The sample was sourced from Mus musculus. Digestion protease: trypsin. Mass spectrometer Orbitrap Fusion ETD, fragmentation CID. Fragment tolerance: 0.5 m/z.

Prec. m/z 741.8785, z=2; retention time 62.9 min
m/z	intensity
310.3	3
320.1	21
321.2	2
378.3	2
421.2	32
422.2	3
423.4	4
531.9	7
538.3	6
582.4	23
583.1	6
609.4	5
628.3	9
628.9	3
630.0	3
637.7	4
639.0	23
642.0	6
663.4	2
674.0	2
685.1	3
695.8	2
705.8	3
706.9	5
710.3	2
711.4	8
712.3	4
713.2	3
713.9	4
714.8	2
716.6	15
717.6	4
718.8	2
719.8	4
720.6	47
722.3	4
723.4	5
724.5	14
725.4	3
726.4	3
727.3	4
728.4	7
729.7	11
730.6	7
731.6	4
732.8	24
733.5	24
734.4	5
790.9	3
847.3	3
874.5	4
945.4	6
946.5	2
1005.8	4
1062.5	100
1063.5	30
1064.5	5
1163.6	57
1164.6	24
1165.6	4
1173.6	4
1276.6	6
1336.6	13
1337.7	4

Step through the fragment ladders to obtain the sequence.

From precursor m/z 741.8785 and charge 2+, the neutral mass comes to 1481.742 Da.

Reading the y ions from the C-terminus, with water plus a proton (19.018) as the start:
y2 310.3: +291.3 = possibly C(+57.02) + M, or K/Q + Y
y3 423.4: +113.1 = L/I
y4 538.3: +114.9 = D
y5 609.4: +71.1 = A
y 1062.5: +453.1 = an unread stretch
y 1163.6: +101.1 = T
y 1276.6: +113.0 = L/I
Subtract the last y ion from the whole peptide (MH+): 206.1 = an unread stretch

b ions, from the N-terminus, starting at a proton (1.007):
b2 320.1: +319.1 = possibly R + Y
b3 421.2: +101.1 = T
b 874.5: +453.3 = an unread stretch
b 945.4: +70.9 = A
b 1173.6: +228.2 = possibly D + L/I, or E + V, or M + P, or N + N
b 1336.6: +163.0 = Y
The whole peptide (MH+ - H2O) lies 128.1 above the last b ion, matching K/Q

Reading, N- to C-terminus: <gap 206.1>LT<gap 453.3>ADLY(K/Q) (unresolved stretches are given as masses). Read L as L or I.

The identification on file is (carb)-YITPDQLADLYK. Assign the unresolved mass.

The gap of 206.1 is (carb)-Y, calculated 206.069.
The gap of 453.3 is PDQL, calculated 453.222.
Its calculated mass is 1481.740 Da, and the precursor gives 1481.742.

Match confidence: good, 85%
Peak labels: y2 = 310.3, b2 = 320.1, b3 = 421.2, b3 13C = 422.2, y3 = 423.4, y4 = 538.3, y10(2+) = 582.4, y5 = 609.4, y11(2+) = 639.0, p-18(2+) = 732.8, b7 = 874.5, b8 = 945.4, b8 13C = 946.5, y9 = 1062.5, y9 13C = 1063.5, y10 = 1163.6, y10 13C = 1164.6, b10 = 1173.6, y11 = 1276.6, b11 = 1336.6, b11 13C = 1337.7